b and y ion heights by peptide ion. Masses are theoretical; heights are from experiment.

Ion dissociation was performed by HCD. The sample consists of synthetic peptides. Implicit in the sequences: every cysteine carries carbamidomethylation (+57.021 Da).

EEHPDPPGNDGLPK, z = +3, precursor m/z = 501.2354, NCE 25
147.113 31 y1
244.166 481 y2
265.153 36 y5(2+)
304.619 174 b5(2+)
322.174 49 y6(2+)
353.146 203 b6(2+)
357.250 24 y3
396.151 149 b3
399.211 377 y8(2+)
401.672 45 b7(2+)
414.271 214 y4
430.183 39 b8(2+)
447.738 839 y9(2+)
529.298 225 y5
544.718 21 b10(2+)
553.777 13 y11(2+)
573.228 19 b11(2+)
608.231 921 b5
643.341 309 y6
686.828 17 y13(2+)
700.362 999 y7
705.284 653 b6
797.415 817 y8
859.358 109 b8
894.468 127 y9
1145.449 21 b11

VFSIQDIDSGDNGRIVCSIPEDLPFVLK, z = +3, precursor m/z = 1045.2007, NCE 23
147.113 42 y1
247.144 213 b2
260.197 38 y2
334.176 266 b3
529.300 172 y9(2+)
575.319 39 b5
603.386 118 y5
690.346 105 b6
716.471 148 y6
803.430 55 b7
858.931 76 b16(2+)
918.457 62 b8
979.032 56 y17(2+)
1036.546 145 y18(2+)
1039.005 74 b19(2+)
1057.593 999 y9
1065.057 58 y19(2+)
1108.573 170 y20(2+)
1166.086 375 y21(2+)
1222.628 142 y22(2+)
1280.142 167 y23(2+)
1344.171 198 y24(2+)
1417.740 56 y12
1444.229 51 y26(2+)
1516.808 36 y13

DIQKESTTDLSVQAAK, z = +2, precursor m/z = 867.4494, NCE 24
147.113 145 y1
218.150 111 y2
229.118 215 b2
289.187 231 y3
357.177 390 b3
417.246 186 y4
485.272 102 b4
516.314 77 y5
603.346 270 y6
614.314 532 b5
689.365 669 y13(2+)
701.346 198 b6
716.430 280 y7
753.394 660 y14(2+)
758.878 248 b14(2+)
802.394 96 b7
809.936 387 y15(2+)
831.457 114 y8
903.442 114 b8
932.505 280 y9
1018.469 179 b9
1033.552 268 y10
1120.584 833 y11
1131.553 120 b10
1218.585 88 b11
1249.627 999 y12
1317.653 141 b12
1377.722 254 y13
1445.712 68 b13
1587.786 106 b15

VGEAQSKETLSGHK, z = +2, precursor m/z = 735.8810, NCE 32
147.113 195 y1
157.097 258 b2
284.172 282 y2
286.140 543 b3
341.193 197 y3
357.177 348 b4
428.225 441 y4
485.235 215 b5
541.309 107 y5
593.315 635 y11(2+)
642.357 283 y6
657.836 205 y12(2+)
662.828 227 b13(2+)
686.347 758 y13(2+)
700.362 86 b7
771.400 511 y7
829.405 104 b8
899.495 444 y8
930.453 96 b9
986.527 999 y9
1043.537 129 b10
1114.585 170 y10
1185.622 218 y11
1187.590 171 b12

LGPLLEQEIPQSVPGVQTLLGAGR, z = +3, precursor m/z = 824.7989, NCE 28
171.113 6 b2
175.119 9 y1
232.140 27 y2
268.166 9 b3
303.178 9 y3
360.199 87 y4
381.250 29 b4
473.283 64 y5
494.334 39 b5
534.812 789 y11(2+)
584.346 32 y12(2+)
586.367 30 y6
623.376 52 b6
687.415 56 y7
740.418 113 y15(2+)
751.435 30 b7
796.960 9 y16(2+)
815.473 86 y8
880.477 111 b8
914.542 17 y9
971.563 47 y10
993.562 611 b9
1068.616 999 y11
1090.614 10 b10
1167.684 12 y12
1218.673 20 b11
1254.716 22 y13
1305.705 37 b12
1404.773 61 b13

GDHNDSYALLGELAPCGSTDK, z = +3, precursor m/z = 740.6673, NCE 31
147.113 63 y1
363.187 55 y3
382.666 268 y7(2+)
430.662 56 b8(2+)
487.204 131 b9(2+)
507.241 96 y5
572.257 74 b11(2+)
636.778 54 b12(2+)
667.272 100 y6
764.324 999 y7
789.280 86 b7
835.361 479 y8
860.317 409 b8
948.445 194 y9
973.401 514 b9
1086.485 129 b10
1134.510 294 y11
1143.506 99 b11
1247.594 47 y12
1272.549 168 b12

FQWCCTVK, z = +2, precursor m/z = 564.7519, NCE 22
147.113 34 y1
246.181 11 y2
276.134 510 b2
334.149 3 y5(2+)
347.229 10 y3
427.188 35 y6(2+)
462.214 40 b3
491.218 80 y7(2+)
507.260 45 y4
622.244 5 b4
667.290 151 y5
853.370 999 y6
981.428 25 y7
982.391 19 b7

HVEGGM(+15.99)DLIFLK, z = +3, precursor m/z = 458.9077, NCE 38
147.113 874 y1
237.135 577 b2
260.197 649 y2
366.177 94 b3
407.265 452 y3
423.199 115 b4
480.220 999 b5
520.349 299 y4
627.255 48 b6
633.433 24 y5
742.282 189 b7
748.460 33 y6

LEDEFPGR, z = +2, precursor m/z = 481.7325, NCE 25
175.119 13 y1
232.140 18 y2
238.634 2 y4(2+)
243.134 407 b2
329.193 254 y3
358.161 80 b3
360.669 4 y6(2+)
425.190 10 y7(2+)
476.262 201 y4
487.203 37 b4
605.304 147 y5
634.272 15 b5
720.331 999 y6
731.325 2 b6
849.374 230 y7

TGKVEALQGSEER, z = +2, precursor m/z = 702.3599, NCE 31
175.119 247 y1
287.171 221 b3
304.162 52 y2
386.240 521 b4
515.282 279 b5
577.258 346 y5
586.320 109 b6
623.325 358 y11(2+)
699.404 216 b7
705.316 280 y6
818.400 300 y7
827.462 80 b8
889.437 529 y8
1018.480 999 y9
1117.548 663 y10

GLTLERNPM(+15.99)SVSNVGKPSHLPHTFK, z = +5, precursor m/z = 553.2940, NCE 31
147.113 168 y1
171.113 553 b2
272.160 326 b3
294.181 122 y2
315.174 404 y5(2+)
355.194 48 y9(3+)
371.716 62 y6(2+)
385.245 32 b4
395.229 168 y3
440.245 115 y7(2+)
441.246 49 b8(2+)
483.761 38 y8(2+)
487.937 36 y13(3+)
514.287 123 b5
514.763 60 b9(2+)
516.948 149 y14(3+)
532.288 708 y4
578.981 164 y16(3+)
624.846 482 y11(2+)
629.341 999 y5
660.344 241 y18(3+)
674.380 147 y12(2+)
742.425 122 y6
750.392 96 y20(3+)
774.918 999 y14(2+)
784.431 255 b7
793.406 418 y21(3+)
824.452 96 y15(2+)
867.968 261 y16(2+)
879.484 49 y7
881.484 54 b8
1063.568 400 y9

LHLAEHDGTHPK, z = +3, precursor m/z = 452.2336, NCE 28
147.113 81 y1
244.166 625 y2
251.150 697 b2
351.190 99 b6(2+)
364.234 115 b3
396.193 169 y7(2+)
408.704 140 b7(2+)
460.715 85 y8(2+)
496.233 265 y9(2+)
539.294 180 y5
552.775 999 y10(2+)
556.268 178 b10(2+)
564.314 77 b5
621.305 207 y11(2+)
654.321 208 y6
791.379 47 y7
974.469 61 b9
991.459 35 y9

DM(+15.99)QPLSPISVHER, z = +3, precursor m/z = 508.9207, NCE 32
175.119 149 y1
221.114 97 y3(2+)
263.070 735 b2
270.648 38 y4(2+)
304.162 108 y2
314.164 88 y5(2+)
370.706 50 y6(2+)
391.128 256 b3
419.233 640 y7(2+)
441.220 338 y3
462.749 500 y8(2+)
488.181 27 b4
519.291 49 y9(2+)
540.289 173 y4
567.817 329 y10(2+)
601.265 24 b5
611.300 11 b11(2+)
627.321 999 y5
631.846 6 y11(2+)
688.297 43 b6
740.405 181 y6
785.350 8 b7
837.458 766 y7
924.490 491 y8
1037.574 148 y9
1134.627 3 y10